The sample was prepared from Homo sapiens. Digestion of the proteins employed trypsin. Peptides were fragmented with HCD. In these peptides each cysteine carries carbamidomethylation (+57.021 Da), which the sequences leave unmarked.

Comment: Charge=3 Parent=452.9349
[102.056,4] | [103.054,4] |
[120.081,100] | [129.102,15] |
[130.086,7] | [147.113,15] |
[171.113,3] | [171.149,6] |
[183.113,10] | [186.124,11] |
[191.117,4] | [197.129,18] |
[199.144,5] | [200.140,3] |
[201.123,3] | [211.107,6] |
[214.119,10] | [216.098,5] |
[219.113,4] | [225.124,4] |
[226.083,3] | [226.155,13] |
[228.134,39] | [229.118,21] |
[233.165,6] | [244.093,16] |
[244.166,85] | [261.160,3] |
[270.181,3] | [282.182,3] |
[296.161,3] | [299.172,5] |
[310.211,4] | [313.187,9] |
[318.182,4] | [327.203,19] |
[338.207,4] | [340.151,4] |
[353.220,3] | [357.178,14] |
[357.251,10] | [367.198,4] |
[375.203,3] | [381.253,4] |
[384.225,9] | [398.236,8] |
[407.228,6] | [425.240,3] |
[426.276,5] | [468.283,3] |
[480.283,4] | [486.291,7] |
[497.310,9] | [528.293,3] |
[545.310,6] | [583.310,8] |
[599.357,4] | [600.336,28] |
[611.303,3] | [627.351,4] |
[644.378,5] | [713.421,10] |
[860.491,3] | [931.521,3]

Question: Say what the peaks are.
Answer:
imm. E 102.056
imm. F 120.081
y1-H2O 129.102
y1-NH3 130.086
y1 147.113
int VA 171.113
int VV-CO 171.149
int NV-CO 186.124
int AF-CO 191.117
int VV 199.144
a2 200.140
b2-NH3 211.107
int NV 214.119
int NE-CO 216.098
int AF 219.113
int NE-H2O 226.083
y2-H2O 226.155
b2 228.134
int FL-CO 233.165
int NE 244.093
y2 244.166
int FL 261.160
int VVA 270.181
int NVV 313.187
int VAF 318.182
b3 327.203
int LNE 357.178
y3 357.251
int FLN 375.203
int NVVA 384.225
b4 426.276
y4-H2O 468.283
b5-NH3 480.283
y4 486.291
b5 497.310
y5-NH3 583.310
y5 600.336
b6-NH3 627.351
b6 644.378
y6 713.421
y7 860.491
y8 931.521

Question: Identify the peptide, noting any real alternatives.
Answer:
  LNVVAFLNELPK - 0.99

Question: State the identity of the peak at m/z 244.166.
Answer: m/z 244.166: y2, the last 2 residues (PK), charge 1+.